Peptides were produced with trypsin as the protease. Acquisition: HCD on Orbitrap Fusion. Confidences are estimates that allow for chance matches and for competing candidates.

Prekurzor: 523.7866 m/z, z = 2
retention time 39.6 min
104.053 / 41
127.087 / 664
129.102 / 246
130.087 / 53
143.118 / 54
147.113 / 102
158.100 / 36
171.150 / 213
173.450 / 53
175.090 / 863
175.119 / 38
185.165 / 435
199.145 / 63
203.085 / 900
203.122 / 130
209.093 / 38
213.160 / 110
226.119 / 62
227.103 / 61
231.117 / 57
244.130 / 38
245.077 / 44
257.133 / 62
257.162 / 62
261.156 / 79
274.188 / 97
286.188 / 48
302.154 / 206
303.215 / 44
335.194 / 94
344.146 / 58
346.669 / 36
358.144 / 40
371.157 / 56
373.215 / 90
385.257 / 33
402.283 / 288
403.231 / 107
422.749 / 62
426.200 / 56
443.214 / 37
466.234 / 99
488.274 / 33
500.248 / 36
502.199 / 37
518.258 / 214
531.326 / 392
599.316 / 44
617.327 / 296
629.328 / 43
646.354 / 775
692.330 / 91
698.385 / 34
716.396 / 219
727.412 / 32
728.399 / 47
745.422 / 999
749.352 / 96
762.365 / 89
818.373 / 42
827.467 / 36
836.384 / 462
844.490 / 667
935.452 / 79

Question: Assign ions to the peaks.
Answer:
y1	147.11
y2	303.22
y3	402.28
y4	531.33
y5	646.35
y6	745.42
y6 2+	373.22
y7	844.49
y7 2+	422.75
y8 2+	488.27
b2	203.09
b3	302.15
y1-H2O	129.10
y1-NH3	130.09
y2-NH3	286.19
y3-NH3	385.26
y4-H2O 2+	257.16
y5-NH3	629.33
y6-H2O	727.41
y6-NH3	728.40
y7-NH3	827.47
a2	175.09
internal VV-CO	171.15
internal VV	199.15
internal MV-CO	203.12
internal MV	231.12
internal DE	245.08
internal VDE	344.15
internal VVDE	443.21
internal DEVR	500.25
imm(M)	104.05

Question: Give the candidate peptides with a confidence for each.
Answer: AMVVDEVRK
Match confidence: 0.99
Apparently also in the isolation window: IVSGPEMSTK (2+), giving b2 213.16, y3 335.19, y4 466.23, y6 692.33, y7 749.35, y8 836.38, y9 935.45